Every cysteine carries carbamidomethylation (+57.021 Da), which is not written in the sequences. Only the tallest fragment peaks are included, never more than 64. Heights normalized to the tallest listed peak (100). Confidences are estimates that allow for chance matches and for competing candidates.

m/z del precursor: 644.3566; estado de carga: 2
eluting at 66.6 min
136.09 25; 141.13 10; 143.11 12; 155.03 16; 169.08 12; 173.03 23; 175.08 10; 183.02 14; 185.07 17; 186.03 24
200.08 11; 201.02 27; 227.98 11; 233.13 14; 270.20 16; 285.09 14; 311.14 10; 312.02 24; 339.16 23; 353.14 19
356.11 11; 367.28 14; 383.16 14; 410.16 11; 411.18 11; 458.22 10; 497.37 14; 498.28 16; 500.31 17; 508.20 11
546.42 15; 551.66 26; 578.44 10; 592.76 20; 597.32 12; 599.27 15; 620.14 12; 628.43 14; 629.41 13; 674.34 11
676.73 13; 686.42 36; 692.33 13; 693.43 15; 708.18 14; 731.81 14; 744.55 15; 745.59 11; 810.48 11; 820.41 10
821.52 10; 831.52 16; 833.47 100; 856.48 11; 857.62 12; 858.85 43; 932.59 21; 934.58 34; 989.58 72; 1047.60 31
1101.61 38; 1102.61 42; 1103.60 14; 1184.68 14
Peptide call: ANLGVFSVFAPR(+10) - 99%
Chemical formula: C54[13C]6H92N12[15N]4O15
Error: -1.9 ppm
Backbone bonds with an ion: 9 of 11
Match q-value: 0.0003
Protein: Structural maintenance of chromosomes flexible hinge domain-containing protein 1 (SMCHD1, A6NHR9)
Measured neutral mass: 1286.699 Da
Identified fragments: y7 = 833.47 | y9 = 989.58 | y10 = 1102.61 | y6 = 686.42 | b2 = 186.03 | b4-NH3 = 339.16 | y8 = 932.59 | y3 = 353.14 | y1 = 185.07 | y4 = 500.31 | y5 = 599.27 | b2-NH3 = 169.08 | b4 = 356.11

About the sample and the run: Organism: Homo sapiens. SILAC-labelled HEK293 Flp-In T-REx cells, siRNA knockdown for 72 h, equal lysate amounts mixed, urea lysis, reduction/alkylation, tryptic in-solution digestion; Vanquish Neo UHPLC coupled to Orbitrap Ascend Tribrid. Sample details: strain: HEK293 Flp-In T-REx; material: whole cell lysate; medium: SILAC DMEM high glucose with 10% dialyzed FBS; time: 72 h after siRNA transfection; silac mix: TRABD siRNA versus non-targeting siRNA. The sample was digested using trypsin. The instrument was Orbitrap Ascend, and the fragmentation method was HCD. Fragment masses are of low resolution, good to about 0.5 m/z.